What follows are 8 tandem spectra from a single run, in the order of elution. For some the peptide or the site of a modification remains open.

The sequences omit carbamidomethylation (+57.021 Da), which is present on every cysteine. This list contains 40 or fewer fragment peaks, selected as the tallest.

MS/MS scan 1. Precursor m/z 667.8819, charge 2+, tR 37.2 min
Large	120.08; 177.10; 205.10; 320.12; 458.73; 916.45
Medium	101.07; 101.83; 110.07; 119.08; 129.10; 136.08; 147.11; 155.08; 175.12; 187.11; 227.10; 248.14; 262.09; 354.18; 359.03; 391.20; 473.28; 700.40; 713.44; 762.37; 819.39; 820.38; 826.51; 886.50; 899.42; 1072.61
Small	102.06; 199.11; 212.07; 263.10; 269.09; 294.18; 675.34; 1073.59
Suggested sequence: NGTVHLVIATPGR [likely]
Observed mass: 1333.749 Da
Annotation: 175.12 -> y1 | 713.44 -> y7 | 826.51 -> y8 | 473.28 -> y9-H2O++ | 354.18 -> b4-H2O | 110.07 -> immonium H

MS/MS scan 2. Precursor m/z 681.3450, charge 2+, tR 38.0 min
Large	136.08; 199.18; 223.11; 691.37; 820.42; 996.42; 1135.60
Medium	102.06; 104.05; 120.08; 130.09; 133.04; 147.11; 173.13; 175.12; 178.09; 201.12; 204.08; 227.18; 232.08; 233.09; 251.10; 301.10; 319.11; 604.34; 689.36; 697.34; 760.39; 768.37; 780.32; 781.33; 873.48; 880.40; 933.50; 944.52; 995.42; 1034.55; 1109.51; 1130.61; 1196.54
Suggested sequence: CASVALAAGLSADR [confident]
Elemental formula: C55H96N18O20S
Observed mass: 1360.675 Da
Order taken from the database: C1-A2, A8-D13
Annotation: 175.12 -> y1 | 689.36 -> y7 | 760.39 -> y8 | 873.48 -> y9 | 944.52 -> y10 | 1130.61 -> y12 | 232.08 -> b2 | 319.11 -> b3 | 301.10 -> b3-H2O | 133.04 -> a1 | 204.08 -> a2

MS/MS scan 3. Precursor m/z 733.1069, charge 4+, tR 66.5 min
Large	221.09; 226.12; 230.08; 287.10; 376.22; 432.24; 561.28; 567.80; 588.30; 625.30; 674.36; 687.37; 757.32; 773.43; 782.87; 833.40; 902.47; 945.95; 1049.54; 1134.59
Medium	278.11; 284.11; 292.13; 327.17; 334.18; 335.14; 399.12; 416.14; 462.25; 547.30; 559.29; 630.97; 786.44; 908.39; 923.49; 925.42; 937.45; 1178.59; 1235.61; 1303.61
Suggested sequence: GYIWNYGALPQTWEDPNHVVPDTGAK selected as M+1 [confident]
Elemental formula: C135H190N34O40
Observed mass: 2928.398 Da (M+1 peak)
Order taken from the database: G1-Y2, W4-A8, P10-Q11, W13-D15, P16-N17, P21-D22, T23-K26
Annotation: 376.22 -> y4 | 588.30 -> y6 | 687.37 -> y7 | 786.44 -> y8 | 923.49 -> y9 | 462.25 -> y9++ | 1134.59 -> y11 | 567.80 -> y11++ | 782.87 -> y14++ | 833.40 -> y15++ | 945.95 -> y17++ | 630.97 -> y17+++ | 221.09 -> b2 | 334.18 -> b3 | 925.42 -> b8 | 559.29 -> y11-NH3++ | 908.39 -> b8-NH3 | 226.12 -> int PQ | 278.11 -> int NY | 292.13 -> int YGA | 327.17 -> int PQT | 335.14 -> int NYG | 547.30 -> int PNHVV | 757.32 -> int PQTWED

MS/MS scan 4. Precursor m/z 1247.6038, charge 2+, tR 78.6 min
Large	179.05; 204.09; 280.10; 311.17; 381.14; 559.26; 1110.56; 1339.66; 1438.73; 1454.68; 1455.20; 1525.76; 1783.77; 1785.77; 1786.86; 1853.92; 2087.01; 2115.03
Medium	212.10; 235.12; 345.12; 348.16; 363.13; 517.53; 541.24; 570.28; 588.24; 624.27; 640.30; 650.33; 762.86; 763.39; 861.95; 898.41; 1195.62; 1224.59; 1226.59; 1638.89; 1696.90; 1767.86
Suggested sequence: LTNPTYGDLNHLVSLTMSGVTTC [probable]
Elemental formula: C106H172N28O37S2
Observed mass: 2493.193 Da
Order taken from the database: L1-H11, L15-M17, S18-V20
Annotation: 179.05 -> y1 | 280.10 -> y2 | 381.14 -> y3 | 624.27 -> y6 | 1226.59 -> b11 | 1339.66 -> b12 | 1438.73 -> b13 | 1525.76 -> b14 | 763.39 -> b14++ | 363.13 -> y3-H2O | 1786.86 -> y17-H2O | 311.17 -> b3-H2O | 1853.92 -> b17-NH3 | 212.10 -> int NP

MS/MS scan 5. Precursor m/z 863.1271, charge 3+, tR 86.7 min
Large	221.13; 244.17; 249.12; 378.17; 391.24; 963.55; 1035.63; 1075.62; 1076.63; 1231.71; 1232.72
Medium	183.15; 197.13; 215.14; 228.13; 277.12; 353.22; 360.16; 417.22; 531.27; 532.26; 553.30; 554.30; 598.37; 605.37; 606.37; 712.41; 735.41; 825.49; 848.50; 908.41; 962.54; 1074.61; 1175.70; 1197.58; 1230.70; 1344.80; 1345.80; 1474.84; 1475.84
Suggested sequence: FGNSLLVQDVEAYDPILNPVLNR selected as M+1 [possible]
Observed mass: 2586.359 Da (M+1 peak)
Annotation: 598.37 -> y5 | 712.41 -> y6 | 825.49 -> y7 | 1035.63 -> y9

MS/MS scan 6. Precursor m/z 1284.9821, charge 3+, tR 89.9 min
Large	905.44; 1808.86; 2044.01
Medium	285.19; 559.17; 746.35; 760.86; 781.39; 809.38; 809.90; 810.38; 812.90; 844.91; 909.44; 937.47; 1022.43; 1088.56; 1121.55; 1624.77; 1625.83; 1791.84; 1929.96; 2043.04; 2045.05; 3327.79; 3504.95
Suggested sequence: AGAYLMSDMAHISGLVAAGLIPSPFEYSDVVTTTTHK selected as M+2 [possible]
Observed mass: 3851.924 Da (M+2 peak)
Annotation: 1088.56 -> y10 | 812.90 -> y14++ | 1808.86 -> y16 | 844.91 -> b17++ | 1929.96 -> b20 | 2043.04 -> b21 | 1791.84 -> y16-NH3

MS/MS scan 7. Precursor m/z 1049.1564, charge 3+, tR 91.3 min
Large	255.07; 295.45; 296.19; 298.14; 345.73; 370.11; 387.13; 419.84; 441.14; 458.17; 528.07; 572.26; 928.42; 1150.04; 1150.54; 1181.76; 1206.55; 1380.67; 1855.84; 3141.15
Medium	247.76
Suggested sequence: CPEALFQPSFLGMESAGIHETSYN(+0.98)SIMK [possible]
Observed mass: 3144.447 Da
Annotation: 1380.67 -> y12 | 1855.84 -> y17 | 928.42 -> y17++ | 1150.54 -> y21++ | 387.13 -> b3 | 458.17 -> b4 | 298.14 -> int PEA

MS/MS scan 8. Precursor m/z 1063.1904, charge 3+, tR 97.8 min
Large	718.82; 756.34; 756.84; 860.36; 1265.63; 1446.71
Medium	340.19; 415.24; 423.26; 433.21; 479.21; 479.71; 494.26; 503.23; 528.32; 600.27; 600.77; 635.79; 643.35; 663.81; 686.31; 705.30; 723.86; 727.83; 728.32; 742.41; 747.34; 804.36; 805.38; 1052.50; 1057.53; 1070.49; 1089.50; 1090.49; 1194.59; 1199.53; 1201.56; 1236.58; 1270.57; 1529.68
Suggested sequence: VATCANQDPLEATTGLVPLFGIDVWEHAY [probable]
Elemental formula: C144H215N35O45S
Observed mass: 3186.549 Da
Order taken from the database: V1-A5, N6-D8, P9-L10, T13-G15, L16-V17, P18-L19, G21-D23, W25-Y29
Annotation: 705.30 -> y5 | 804.36 -> y6 | 1089.50 -> y9 | 1236.58 -> y10 | 1446.71 -> y12 | 723.86 -> y12++ | 503.23 -> b5 | 860.36 -> b8 | 1070.49 -> b10 | 1199.53 -> b11 | 1270.57 -> b12 | 1529.68 -> b15 | 340.19 -> int PLE | 415.24 -> int PLFG | 433.21 -> int FGID | 528.32 -> int PLFGI | 643.35 -> int PLFGID

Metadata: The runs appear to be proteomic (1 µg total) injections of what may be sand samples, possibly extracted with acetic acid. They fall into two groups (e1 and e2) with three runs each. Proteins were proteolysed with trypsin. Note that fragmentation was by HCD.